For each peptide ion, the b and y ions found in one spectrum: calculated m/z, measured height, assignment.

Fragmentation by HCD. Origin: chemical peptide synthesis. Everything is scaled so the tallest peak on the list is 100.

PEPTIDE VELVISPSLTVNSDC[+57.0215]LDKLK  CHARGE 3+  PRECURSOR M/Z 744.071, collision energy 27
- 147.113,2 = y1+
- 229.118,73 = b2+
- 260.197,2 = y2+
- 342.202,54 = b3+
- 388.292,3 = y3+
- 441.271,19 = b4+
- 503.319,1 = y4+
- 554.355,3 = b5+
- 703.371,1 = y12++
- 746.887,3 = y13++
- 776.433,3 = y6+
- 795.414,62 = y14++
- 838.930,80 = y15++
- 891.460,2 = y7+
- 895.472,100 = y16++
- 945.006,45 = y17++
- 978.492,3 = y8+
- 1001.548,52 = y18++
- 1066.069,6 = y19++
- 1092.535,8 = y9+
- 1191.604,4 = y10+
- 1292.651,8 = y11+
- 1589.820,5 = y14+
- 1676.852,2 = y15+

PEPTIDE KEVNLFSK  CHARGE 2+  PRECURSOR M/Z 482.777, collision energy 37
- 147.113,55 = y1+
- 234.145,100 = y2+
- 258.145,12 = b2+
- 357.213,10 = b3+
- 381.213,73 = y3+
- 471.256,10 = b4+
- 494.297,26 = y4+
- 584.340,27 = b5+
- 608.340,27 = y5+
- 707.409,43 = y6+
- 731.409,4 = b6+
- 818.441,12 = b7+
- 836.451,39 = y7+

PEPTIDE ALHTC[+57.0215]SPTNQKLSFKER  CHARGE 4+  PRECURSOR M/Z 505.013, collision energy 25
- 175.119,12 = y1+
- 185.128,14 = b2+
- 216.632,3 = y3++
- 290.166,6 = y4++
- 292.136,3 = b5++
- 304.162,6 = y2+
- 322.187,28 = b3+
- 333.682,3 = y5++
- 335.652,11 = b6++
- 345.870,3 = y8+++
- 383.884,7 = y9+++
- 384.179,15 = b7++
- 390.224,6 = y6++
- 423.235,6 = b4+
- 432.257,10 = y3+
- 434.703,10 = b8++
- 449.917,65 = y11+++
- 454.272,14 = y7++
- 478.928,8 = y12+++
- 518.301,19 = y8++
- 532.272,15 = y13+++
- 555.753,3 = b10++
- 565.954,38 = y14+++
- 575.322,96 = y9++
- 579.325,3 = y4+
- 583.266,11 = b5+
- 611.641,68 = y15+++
- 614.977,3 = b16+++
- 619.801,3 = b11++
- 625.846,54 = y10++
- 649.335,3 = y16+++
- 666.357,29 = y5+
- 670.298,43 = b6+
- 674.373,100 = y11++
- 676.343,3 = b12++
- 717.889,19 = y12++
- 719.859,3 = b13++
- 767.350,3 = b7+
- 779.441,10 = y6+
- 793.393,1 = b14++
- 797.904,1 = y13++
- 848.428,1 = y14++
- 868.398,3 = b8+
- 907.536,3 = y7+
- 982.441,3 = b9+

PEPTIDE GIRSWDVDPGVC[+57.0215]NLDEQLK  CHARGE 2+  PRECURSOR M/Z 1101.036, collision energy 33
- 147.113,5 = y1+
- 260.197,6 = y2+
- 327.214,4 = b3+
- 388.255,4 = y3+
- 414.246,1 = b4+
- 517.298,10 = y4+
- 600.325,2 = b5+
- 632.325,5 = y5+
- 715.352,24 = b6+
- 745.409,2 = y6+
- 785.378,2 = b14++
- 814.421,9 = b7+
- 859.452,3 = y7+
- 894.417,2 = y15++
- 907.412,2 = b16++
- 929.448,100 = b8+
- 971.442,2 = b17++
- 1019.483,6 = y8+
- 1027.984,2 = b18++
- 1083.522,5 = b10+
- 1175.573,1 = y10+
- 1182.590,10 = b11+
- 1272.625,35 = y11+
- 1342.621,2 = b12+
- 1387.652,2 = y12+
- 1486.721,2 = y13+
- 1684.775,2 = b15+

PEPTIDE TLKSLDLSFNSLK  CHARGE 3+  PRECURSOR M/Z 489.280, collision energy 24
- 147.113,6 = y1+
- 215.139,11 = b2+
- 260.197,3 = y2+
- 304.674,10 = y5++
- 329.692,18 = b6++
- 343.234,2 = b3+
- 347.229,8 = y3+
- 348.190,18 = y6++
- 386.234,5 = b7++
- 404.732,8 = y7++
- 429.750,7 = b8++
- 430.266,2 = b4+
- 461.272,33 = y4+
- 543.350,5 = b5+
- 603.822,2 = b11++
- 608.340,71 = y5+
- 626.351,37 = y11++
- 658.377,80 = b6+
- 682.893,6 = y12++
- 695.372,100 = y6+
- 771.461,18 = b7+
- 808.456,10 = y7+
- 858.493,5 = b8+
- 923.483,3 = y8+
- 1123.599,2 = y10+

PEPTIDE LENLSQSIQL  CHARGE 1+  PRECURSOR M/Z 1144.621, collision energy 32
- 243.134,33 = b2+
- 260.160,18 = y2+
- 357.177,100 = b3+
- 373.245,6 = y3+
- 470.261,35 = b4+
- 557.293,29 = b5+
- 588.335,7 = y5+
- 685.352,15 = b6+
- 772.384,26 = b7+
- 885.468,8 = b8+
- 1013.526,2 = b9+

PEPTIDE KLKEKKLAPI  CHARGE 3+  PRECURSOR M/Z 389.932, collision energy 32
- 132.102,14 = y1+
- 229.155,100 = y2+
- 242.186,19 = b2+
- 300.192,5 = y3+
- 370.281,3 = b3+
- 378.261,3 = b6++
- 434.803,5 = b7++
- 463.805,6 = y8++
- 470.321,59 = b8++
- 499.324,9 = b4+
- 518.847,10 = b9++
- 520.347,12 = y9++
- 627.419,12 = b5+
- 755.514,3 = b6+
- 939.635,3 = b8+

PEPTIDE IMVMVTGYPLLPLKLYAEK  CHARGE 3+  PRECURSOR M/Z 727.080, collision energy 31
- 147.113,7 = y1+
- 245.132,100 = b2+
- 276.155,4 = y2+
- 344.200,47 = b3+
- 347.193,7 = y3+
- 475.241,10 = b4+
- 481.289,8 = y8++
- 510.256,7 = y4+
- 537.832,7 = y9++
- 574.309,2 = b5+
- 623.340,10 = y5+
- 642.900,67 = y11++
- 724.432,9 = y12++
- 751.435,5 = y6+
- 752.942,17 = y13++
- 803.466,32 = y14++
- 853.000,22 = y15++
- 864.519,2 = y7+
- 895.442,2 = b8+
- 918.521,18 = y16++
- 961.572,63 = y8+
- 968.055,13 = y17++
- 1033.575,2 = y18++
- 1074.656,11 = y9+
- 1187.740,5 = y10+
- 1284.793,61 = y11+
- 1447.856,2 = y12+
- 1504.877,4 = y13+
- 1605.925,3 = y14+